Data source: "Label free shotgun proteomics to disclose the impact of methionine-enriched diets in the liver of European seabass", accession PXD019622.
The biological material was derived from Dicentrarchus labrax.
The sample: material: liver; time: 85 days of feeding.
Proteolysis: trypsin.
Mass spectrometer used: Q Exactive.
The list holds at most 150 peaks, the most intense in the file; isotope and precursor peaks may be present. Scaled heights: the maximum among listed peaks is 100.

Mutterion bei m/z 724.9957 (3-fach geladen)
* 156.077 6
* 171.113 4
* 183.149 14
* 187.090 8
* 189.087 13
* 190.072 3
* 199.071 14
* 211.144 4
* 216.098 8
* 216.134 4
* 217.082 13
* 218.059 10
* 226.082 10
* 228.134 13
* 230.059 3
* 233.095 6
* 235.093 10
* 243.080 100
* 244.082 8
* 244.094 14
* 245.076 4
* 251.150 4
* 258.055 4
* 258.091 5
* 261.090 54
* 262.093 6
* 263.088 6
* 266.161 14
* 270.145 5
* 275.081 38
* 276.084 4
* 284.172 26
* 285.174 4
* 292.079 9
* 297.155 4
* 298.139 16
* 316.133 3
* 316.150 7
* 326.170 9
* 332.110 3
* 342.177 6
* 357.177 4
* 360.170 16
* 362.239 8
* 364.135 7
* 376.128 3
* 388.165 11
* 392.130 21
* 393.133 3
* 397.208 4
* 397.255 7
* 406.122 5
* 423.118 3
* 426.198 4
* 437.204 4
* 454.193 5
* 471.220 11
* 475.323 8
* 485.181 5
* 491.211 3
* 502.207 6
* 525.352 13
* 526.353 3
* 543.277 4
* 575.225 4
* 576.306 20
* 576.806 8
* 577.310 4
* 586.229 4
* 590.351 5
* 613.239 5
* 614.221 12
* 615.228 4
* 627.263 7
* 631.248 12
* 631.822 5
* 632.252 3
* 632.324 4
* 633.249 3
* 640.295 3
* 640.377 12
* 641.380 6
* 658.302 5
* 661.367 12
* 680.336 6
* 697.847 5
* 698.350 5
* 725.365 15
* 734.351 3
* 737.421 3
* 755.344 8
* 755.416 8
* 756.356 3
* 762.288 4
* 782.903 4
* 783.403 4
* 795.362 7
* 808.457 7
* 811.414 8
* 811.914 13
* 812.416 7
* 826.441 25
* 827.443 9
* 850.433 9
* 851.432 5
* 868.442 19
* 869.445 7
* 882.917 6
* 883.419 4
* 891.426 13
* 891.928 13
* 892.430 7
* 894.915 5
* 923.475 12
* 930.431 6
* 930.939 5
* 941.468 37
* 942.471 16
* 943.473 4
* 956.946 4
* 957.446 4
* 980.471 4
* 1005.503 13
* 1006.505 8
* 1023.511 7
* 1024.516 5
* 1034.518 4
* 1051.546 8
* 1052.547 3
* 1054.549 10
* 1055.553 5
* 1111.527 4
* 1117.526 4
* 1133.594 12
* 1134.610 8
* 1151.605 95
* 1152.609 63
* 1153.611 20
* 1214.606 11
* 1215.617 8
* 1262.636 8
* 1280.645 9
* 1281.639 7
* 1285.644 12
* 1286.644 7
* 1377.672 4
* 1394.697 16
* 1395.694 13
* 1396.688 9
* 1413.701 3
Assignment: [Acetyl]-SMMC[Carbamidomethyl]GGLNEPIDADDKIHK
Confidence: 99%
PTMs: acetylation on the N-terminus and carbamidomethylation on C4; Theoretical neutral mass: 2171.9650 Da; Error: +0.1 ppm; Backbone bonds with an ion: 14 of 18; Protein: Cystatin-B (CYTB, E6ZIU0); Protein positions: 2-20; Taxon: Dicentrarchus labrax; Order not shown by the fragments: S1-M2, G6-L7, A13-D14, H18-K19
Ions assigned:
m/z 284.172: y2
m/z 397.255: y3
m/z 525.352: y4
m/z 640.377: y5
m/z 826.441: y7
m/z 941.468: y8
m/z 1054.549: y9
m/z 1151.605: y10
m/z 576.306: y10++
m/z 1280.645: y11
m/z 1394.697: y12
m/z 697.847: y12++
m/z 782.903: y14++
m/z 811.414: y15++
m/z 891.426: y16++
m/z 956.946: y17++
m/z 261.090: b2
m/z 392.130: b3
m/z 266.161: y2-H2O
m/z 1133.594: y10-H2O
m/z 1262.636: y11-H2O
m/z 631.822: y11-H2O++
m/z 1377.672: y12-NH3
m/z 882.917: y16-NH3++
m/z 243.080: b2-H2O
m/z 233.095: a2
m/z 364.135: a3
m/z 171.113: GL internal
m/z 183.149: PI-CO internal
m/z 211.144: PI internal
m/z 216.098: NE-CO internal
m/z 218.059: C[Carbamidomethyl]G internal
m/z 226.082: NE-H2O internal
m/z 228.134: LN internal
m/z 235.093: MM-CO internal
m/z 244.094: NE internal
m/z 251.150: IH internal
m/z 263.088: MM internal
m/z 275.081: C[Carbamidomethyl]GG internal
m/z 292.079: MC[Carbamidomethyl] internal
m/z 326.170: PID internal
m/z 342.177: GGLN internal
m/z 357.177: LNE internal
m/z 388.165: C[Carbamidomethyl]GGL internal
m/z 397.208: PIDA internal
m/z 406.122: MC[Carbamidomethyl]GG internal
m/z 423.118: MMC[Carbamidomethyl] internal
m/z 627.263: PIDADD internal
m/z 244.082: b2-H2O 13C
m/z 262.093: b2 13C
m/z 276.084: C[Carbamidomethyl]GG internal 13C
m/z 285.174: y2 13C
m/z 393.133: b3 13C
m/z 526.353: y4 13C
m/z 576.806: y10++ 13C
m/z 577.310: y10++ 13C2
m/z 632.324: y11-H2O++ 13C
m/z 641.380: y5 13C
m/z 698.350: y12++ 13C
m/z 783.403: y14++ 13C
m/z 811.914: y15++ 13C
m/z 812.416: y15++ 13C2
m/z 827.443: y7 13C
m/z 883.419: y16-NH3++ 13C
m/z 891.928: y16++ 13C
m/z 892.430: y16++ 13C2
m/z 942.471: y8 13C
m/z 943.473: y8 13C2
m/z 957.446: y17++ 13C
m/z 1055.553: y9 13C
m/z 1152.609: y10 13C
m/z 1153.611: y10 13C2
m/z 1281.639: y11 13C
m/z 1395.694: y12 13C
m/z 1396.688: y12 13C2